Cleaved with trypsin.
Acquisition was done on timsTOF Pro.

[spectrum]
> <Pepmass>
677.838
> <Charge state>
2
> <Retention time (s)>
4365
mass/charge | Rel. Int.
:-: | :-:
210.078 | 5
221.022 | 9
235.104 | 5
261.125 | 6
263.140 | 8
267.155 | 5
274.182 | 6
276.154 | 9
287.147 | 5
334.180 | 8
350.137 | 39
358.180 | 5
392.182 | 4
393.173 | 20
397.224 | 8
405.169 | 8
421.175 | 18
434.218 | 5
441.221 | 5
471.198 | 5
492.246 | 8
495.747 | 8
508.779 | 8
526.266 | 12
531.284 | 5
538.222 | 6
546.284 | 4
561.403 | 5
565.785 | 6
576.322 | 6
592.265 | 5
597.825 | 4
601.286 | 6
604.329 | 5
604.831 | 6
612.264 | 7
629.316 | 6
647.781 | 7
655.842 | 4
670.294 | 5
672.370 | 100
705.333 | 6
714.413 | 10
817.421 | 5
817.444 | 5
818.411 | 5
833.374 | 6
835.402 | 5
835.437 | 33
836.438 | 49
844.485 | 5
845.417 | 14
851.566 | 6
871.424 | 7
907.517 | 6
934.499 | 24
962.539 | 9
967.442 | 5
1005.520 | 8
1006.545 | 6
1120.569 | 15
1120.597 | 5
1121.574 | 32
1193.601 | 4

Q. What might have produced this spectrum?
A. YADAVYPWIEK - 0.99

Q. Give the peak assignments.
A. 276.154 (y2), 672.370 (y5), 835.437 (y6), 934.499 (y7), 1120.569 (y9), 235.104 (b2), 350.137 (b3), 421.175 (b4), 817.421 (y6-18), 818.411 (y6-17), 397.224 (internal PWI), 526.266 (internal PWIE)

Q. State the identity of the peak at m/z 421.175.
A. Ion b4 is the peak at m/z 421.175: the first 4 residues (YADA), charge 1+.